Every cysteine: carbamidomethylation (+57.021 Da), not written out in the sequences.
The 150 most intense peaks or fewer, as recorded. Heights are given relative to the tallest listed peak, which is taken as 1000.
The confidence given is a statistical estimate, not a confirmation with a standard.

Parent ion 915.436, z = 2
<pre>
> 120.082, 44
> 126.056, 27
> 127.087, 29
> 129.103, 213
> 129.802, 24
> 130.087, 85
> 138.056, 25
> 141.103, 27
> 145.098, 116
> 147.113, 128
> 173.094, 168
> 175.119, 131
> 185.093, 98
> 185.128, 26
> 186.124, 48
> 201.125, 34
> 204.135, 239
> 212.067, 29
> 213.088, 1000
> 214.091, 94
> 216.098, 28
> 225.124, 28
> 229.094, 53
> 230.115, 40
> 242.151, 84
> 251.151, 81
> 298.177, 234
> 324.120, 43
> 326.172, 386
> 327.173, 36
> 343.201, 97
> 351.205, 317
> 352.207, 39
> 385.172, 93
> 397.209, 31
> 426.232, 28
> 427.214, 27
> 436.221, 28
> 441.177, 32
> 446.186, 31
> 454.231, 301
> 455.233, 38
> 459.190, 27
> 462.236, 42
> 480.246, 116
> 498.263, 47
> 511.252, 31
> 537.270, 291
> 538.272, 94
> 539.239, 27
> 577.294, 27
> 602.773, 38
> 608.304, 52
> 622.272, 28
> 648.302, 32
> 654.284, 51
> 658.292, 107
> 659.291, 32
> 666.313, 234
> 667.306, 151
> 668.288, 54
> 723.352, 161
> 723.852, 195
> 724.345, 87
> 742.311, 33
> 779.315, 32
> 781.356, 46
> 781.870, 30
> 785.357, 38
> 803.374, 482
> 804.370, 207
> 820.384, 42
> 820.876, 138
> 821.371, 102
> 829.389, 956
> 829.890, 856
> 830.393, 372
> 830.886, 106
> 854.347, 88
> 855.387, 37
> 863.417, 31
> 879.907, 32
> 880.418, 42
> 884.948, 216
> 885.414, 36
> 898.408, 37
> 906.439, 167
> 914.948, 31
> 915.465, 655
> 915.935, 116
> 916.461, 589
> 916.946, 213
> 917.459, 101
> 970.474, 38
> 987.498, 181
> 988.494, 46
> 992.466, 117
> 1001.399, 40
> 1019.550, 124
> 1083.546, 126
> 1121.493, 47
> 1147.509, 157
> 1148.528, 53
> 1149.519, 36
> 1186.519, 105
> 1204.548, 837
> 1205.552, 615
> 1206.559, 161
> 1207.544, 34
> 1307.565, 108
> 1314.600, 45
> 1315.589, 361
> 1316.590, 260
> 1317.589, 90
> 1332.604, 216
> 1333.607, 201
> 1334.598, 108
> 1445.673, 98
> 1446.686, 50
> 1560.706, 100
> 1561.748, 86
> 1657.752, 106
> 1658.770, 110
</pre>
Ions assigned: 147.113 is y1 +K | 204.135 is y2 +G | 351.205 is y3 +F | 480.246 is y4 +E | 537.270 is y5 +G | 666.313 is y6 +E | 803.374 is y7 +H | 987.498 is y9 +AL | 1147.509 is y10 +C | 1204.548 is y11 +G | 602.773 is y11^2+ | 1332.604 is y12 +Q | 1445.673 is y13 +I | 723.352 is y13^2+ | 1560.706 is y14 +D | 1657.752 is y15 +P | 829.389 is y15^2+ | 879.907 is y16^2+ +T | 173.094 is b2 +AT | 385.172 is b4 +PD | 498.263 is b5 +I | 129.103 is y1-18 | 130.087 is y1-17 | 186.124 is y2-18 | 462.236 is y4-18 | 648.302 is y6-18 | 785.357 is y7-18 | 970.474 is y9-17 | 1186.519 is y11-18 | 1314.600 is y12-18 | 1315.589 is y12-17 | 658.292 is y12-17^2+ | 820.384 is y15-18^2+ | 820.876 is y15-17^2+ | 608.304 is b6-18 | 667.306 is b13-17^2+ | 145.098 is a2 | 242.151 is a3 | 906.439 is parent-18^2+ | 185.093 is int PD-28 | 185.128 is int AL | 213.088 is int PD | 251.151 is int LH | 326.172 is int PDI | 454.231 is int PDIQ | 511.252 is int PDIQG | 120.082 is imm(F) | 214.091 is int PD M+1 | 327.173 is int PDI M+1 | 352.207 is y3 M+1 | 455.233 is int PDIQ M+1 | 538.272 is y5 M+1 | 723.852 is y13^2+ M+1 | 804.370 is y7 M+1 | 821.371 is y15-17^2+ M+1 | 829.890 is y15^2+ M+1 | 830.393 is y15^2+ M+2 | 988.494 is y9 M+1 | 1205.552 is y11 M+1 | 1206.559 is y11 M+2 | 1316.590 is y12-17 M+1 | 1317.589 is y12-17 M+2 | 1333.607 is y12 M+1 | 1446.686 is y13 M+1
Hits:
1. ATPDIQGCALHEGEFGK (99%)
Modified residues: only the fixed ones | Monoisotopic mass: 1828.8414 Da | Cleavages seen: 15 of 16 | Neutral mass: 1828.857 Da | Stretches of unproven order: A9-L10

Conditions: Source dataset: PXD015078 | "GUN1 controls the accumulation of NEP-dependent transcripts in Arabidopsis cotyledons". The sample material stems from Arabidopsis thaliana. The sample: strain: Col-0; genotype: wild type; material: seedlings (cotyledons); treatment: lincomycin; time: 6 days after sowing; extract: soluble protein fraction. Proteins were subjected to digestion with trypsin. Tandem mass spectra were obtained on Q Exactive.